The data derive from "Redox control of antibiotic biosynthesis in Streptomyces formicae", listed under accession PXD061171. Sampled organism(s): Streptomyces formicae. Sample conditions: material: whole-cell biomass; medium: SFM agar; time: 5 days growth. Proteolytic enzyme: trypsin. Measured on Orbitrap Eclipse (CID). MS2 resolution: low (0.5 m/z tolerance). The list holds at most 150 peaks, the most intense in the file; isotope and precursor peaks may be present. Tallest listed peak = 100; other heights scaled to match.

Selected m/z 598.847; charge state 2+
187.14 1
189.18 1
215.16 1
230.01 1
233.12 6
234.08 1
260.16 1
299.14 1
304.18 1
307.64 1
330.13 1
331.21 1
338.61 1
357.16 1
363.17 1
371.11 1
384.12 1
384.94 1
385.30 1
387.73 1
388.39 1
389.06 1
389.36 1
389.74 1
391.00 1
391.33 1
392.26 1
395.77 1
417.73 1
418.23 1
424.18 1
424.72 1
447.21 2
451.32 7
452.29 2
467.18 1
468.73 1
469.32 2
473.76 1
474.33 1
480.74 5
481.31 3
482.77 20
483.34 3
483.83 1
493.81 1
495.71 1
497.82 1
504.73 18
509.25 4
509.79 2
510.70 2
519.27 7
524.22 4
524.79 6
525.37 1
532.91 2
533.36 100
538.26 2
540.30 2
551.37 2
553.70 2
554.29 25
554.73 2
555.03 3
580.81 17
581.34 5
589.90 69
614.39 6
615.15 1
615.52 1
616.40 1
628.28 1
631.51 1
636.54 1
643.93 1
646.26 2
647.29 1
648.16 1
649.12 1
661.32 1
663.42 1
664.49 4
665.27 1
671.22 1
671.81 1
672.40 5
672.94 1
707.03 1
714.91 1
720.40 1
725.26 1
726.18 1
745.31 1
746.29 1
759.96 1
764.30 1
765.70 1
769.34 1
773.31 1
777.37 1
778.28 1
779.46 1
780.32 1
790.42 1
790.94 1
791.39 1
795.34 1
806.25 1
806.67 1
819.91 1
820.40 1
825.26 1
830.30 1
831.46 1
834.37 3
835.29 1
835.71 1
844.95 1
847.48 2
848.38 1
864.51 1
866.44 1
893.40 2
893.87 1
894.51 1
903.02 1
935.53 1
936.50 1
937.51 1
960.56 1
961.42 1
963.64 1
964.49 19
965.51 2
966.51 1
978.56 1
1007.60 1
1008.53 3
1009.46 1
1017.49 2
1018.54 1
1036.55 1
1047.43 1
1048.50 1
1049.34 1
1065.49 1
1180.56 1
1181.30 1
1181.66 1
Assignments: 233.12 y2 +TI; 533.36 y5 +DNA; 664.49 b3 +[+304.2071]-FVI; 964.49 b6 +DNA; 589.90 parent-H2O++; 965.51 b6 isotope
Suggested sequence: [+304.2071]-FVIDNATI, probability 0.99
Elemental formula: C49[13C]7H90N10[15N]2O16 | Calculated monoisotopic mass: 1195.6773 Da | Explained intensity: 48% | Bond coverage: 2 of 7 | Precursor neutral mass: 1195.679 Da